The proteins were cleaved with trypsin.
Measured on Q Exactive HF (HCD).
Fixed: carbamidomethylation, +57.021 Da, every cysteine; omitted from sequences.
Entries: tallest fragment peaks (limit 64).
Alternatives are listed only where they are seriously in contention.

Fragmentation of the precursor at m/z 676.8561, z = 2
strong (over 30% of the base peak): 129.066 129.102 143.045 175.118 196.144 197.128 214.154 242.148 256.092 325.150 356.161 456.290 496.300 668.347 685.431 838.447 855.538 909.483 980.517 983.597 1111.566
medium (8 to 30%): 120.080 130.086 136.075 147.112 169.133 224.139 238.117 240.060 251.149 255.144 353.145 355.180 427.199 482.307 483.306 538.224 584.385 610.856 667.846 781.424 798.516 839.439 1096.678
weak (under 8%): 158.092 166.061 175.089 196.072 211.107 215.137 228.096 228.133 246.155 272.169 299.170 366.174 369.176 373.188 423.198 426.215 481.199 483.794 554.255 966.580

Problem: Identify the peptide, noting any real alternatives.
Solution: QIMAAGLGDHLAR [99%]

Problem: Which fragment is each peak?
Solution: 129.066 = internal AG, 158.092 = y1-NH3+, 175.118 = y1+, 214.154 = a2+, 224.139 = b2-H2O+, 228.133 = internal GLG, 242.148 = b2+, 246.155 = y2+, 251.149 = internal HL, 299.170 = internal AGLG, 355.180 = b3-H2O+, 356.161 = b3-NH3+, 366.174 = internal DHL, 373.188 = b3+, 423.198 = internal LGDH, 426.215 = b4-H2O+, 427.199 = b4-NH3+, 496.300 = y4+, 667.846 = p-H2O++, 668.347 = y6+, 781.424 = y7+, 838.447 = y8+, 909.483 = y9+, 980.517 = y10+, 1111.566 = y11+

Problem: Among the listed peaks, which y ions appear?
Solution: y1, y2, y4, y6, y7, y8, y9, y10 and y11.